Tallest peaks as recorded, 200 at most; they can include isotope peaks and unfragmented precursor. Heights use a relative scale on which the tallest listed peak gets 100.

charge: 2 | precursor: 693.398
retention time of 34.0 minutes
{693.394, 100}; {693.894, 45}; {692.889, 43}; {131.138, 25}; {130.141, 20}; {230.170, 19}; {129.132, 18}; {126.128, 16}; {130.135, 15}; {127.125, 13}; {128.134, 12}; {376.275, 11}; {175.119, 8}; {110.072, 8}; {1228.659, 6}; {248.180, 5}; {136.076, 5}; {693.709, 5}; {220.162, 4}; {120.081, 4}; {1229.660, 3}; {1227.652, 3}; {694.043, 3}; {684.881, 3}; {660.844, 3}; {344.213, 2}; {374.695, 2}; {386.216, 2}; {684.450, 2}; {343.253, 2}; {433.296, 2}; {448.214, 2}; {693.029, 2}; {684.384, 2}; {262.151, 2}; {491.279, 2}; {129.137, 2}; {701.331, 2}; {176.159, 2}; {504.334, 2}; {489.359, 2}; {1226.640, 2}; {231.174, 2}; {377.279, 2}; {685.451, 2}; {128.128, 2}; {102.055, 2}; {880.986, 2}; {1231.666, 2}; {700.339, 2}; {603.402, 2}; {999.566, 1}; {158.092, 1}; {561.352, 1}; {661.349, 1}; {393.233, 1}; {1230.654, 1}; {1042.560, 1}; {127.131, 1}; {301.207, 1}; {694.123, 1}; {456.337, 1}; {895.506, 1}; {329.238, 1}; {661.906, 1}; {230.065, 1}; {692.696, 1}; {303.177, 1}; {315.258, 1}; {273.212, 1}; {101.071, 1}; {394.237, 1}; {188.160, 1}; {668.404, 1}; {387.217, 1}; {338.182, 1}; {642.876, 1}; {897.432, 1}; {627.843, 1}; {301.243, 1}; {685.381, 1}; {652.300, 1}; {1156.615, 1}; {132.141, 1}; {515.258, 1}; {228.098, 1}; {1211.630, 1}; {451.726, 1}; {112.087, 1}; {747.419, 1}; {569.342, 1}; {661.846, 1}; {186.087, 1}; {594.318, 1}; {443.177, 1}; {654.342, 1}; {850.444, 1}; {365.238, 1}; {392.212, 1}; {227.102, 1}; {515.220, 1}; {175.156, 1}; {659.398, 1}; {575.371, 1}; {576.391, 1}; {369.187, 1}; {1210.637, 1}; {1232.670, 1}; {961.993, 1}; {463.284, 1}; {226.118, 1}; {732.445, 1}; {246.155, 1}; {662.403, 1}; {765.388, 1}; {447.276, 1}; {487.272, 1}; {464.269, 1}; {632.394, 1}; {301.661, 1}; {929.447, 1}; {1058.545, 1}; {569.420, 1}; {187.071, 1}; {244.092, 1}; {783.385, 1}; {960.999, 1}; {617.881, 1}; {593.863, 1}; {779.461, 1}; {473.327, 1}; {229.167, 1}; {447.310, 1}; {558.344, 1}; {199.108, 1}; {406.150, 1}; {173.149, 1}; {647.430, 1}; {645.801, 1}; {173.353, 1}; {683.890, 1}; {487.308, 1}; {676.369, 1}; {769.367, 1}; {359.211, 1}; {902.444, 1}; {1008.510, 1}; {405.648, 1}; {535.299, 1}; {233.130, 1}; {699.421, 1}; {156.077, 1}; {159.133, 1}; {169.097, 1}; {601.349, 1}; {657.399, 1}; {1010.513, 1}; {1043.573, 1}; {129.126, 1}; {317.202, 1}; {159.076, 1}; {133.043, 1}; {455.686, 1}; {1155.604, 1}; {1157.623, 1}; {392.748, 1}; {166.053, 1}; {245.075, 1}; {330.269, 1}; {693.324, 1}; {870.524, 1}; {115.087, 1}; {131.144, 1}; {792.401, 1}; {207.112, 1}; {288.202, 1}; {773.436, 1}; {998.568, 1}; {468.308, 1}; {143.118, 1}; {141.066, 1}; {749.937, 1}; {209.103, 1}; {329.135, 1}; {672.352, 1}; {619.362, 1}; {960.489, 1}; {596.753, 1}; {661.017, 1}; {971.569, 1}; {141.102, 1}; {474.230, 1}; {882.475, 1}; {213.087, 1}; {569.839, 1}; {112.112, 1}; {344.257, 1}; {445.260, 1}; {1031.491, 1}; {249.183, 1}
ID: [TMT6plex]-NFYENLK[TMT6plex]
Conf.: almost certain
Alternatives: -
Elemental formula: C59[13C]8H102N12[15N]2O17 | Explained intensity: 59% | Backbone bonds with an ion: 6 of 6 | Source protein: VacJ family lipoprotein (DQK91_08305, A0A6P1ZKX7) | Species: Oceanidesulfovibrio marinus | Order taken from the database: none
Interpreted peaks:
102.06  Imm-E
120.08  Imm-F
126.13  reporter ion
127.13  reporter ion
127.13  reporter ion
128.13  reporter ion
128.13  reporter ion
129.13  reporter ion
129.13  reporter ion
129.14  reporter ion
130.14  reporter ion
130.14  reporter ion
131.14  reporter ion
131.14  reporter ion
132.14  reporter ion M+1
136.08  Imm-Y
230.17  tag ion
231.17  tag ion M+1
344.21  b1
376.28  y1
377.28  y1 M+1
463.28  a2
489.36  y2
491.28  b2
603.40  y3
654.34  b3
684.38  parent-H2O 2+
684.88  parent-NH3 2+
685.38  parent-NH3 2+ M+1
693.39  parent 2+
693.89  parent 2+ M+1
732.45  y4
783.39  b4
895.51  y5
897.43  b5
1010.51  b6

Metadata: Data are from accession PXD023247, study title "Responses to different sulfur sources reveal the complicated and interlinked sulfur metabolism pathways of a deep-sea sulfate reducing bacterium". Organism: Oceanidesulfovibrio marinus. Conditions of this sample: run type: fraction series; strain: CS1; material: cells. Proteolysis: trypsin. The fragmentation method was HCD, and the measurements were made on Q Exactive Plus.